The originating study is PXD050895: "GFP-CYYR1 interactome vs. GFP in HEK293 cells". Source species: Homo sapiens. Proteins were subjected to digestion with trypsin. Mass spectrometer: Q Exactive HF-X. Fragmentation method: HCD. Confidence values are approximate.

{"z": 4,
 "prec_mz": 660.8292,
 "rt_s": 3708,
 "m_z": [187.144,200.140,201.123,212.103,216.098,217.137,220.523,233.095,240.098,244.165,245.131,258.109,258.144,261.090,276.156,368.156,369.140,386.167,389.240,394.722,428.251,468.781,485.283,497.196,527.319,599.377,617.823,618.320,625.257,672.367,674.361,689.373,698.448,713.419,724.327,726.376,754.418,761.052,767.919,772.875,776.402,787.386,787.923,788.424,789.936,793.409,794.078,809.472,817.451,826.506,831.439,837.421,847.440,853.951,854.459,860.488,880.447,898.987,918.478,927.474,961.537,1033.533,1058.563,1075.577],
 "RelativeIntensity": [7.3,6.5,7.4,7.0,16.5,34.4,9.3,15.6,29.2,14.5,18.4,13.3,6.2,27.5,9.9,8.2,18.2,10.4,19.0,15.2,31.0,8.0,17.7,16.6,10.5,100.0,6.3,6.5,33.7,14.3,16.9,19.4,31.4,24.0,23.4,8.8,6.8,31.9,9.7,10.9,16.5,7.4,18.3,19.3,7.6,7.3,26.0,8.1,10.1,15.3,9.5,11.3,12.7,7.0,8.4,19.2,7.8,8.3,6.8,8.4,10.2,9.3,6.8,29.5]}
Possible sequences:
  MEVSQEDDKALQLLHDIREQSR (confidence 90%)
Modified residues: none; Molecular formula: C109H182N34O40S; Theoretical neutral mass: 2639.2973 Da; Error: -3.6 ppm; Matched intensity: 14%; Backbone bonds with an ion: 6 of 21; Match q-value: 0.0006; Protein match: Citron Rho-interacting kinase (CIT, O14578); Residues: 526-547; Organism: Homo sapiens; Measured neutral mass: 2639.288 Da; Order not shown by the fragments: M1-E2, S4-Q5, E6-K9, L11-D16, I17-R22
Fragment annotation:
* 394.722 = y6^2
* 754.418 = y12^2
* 789.936 = y13^2
* 1033.533 = y17^2
* 761.052 = y19^3
* 794.078 = y20^3
* 261.090 = b2
* 233.095 = a2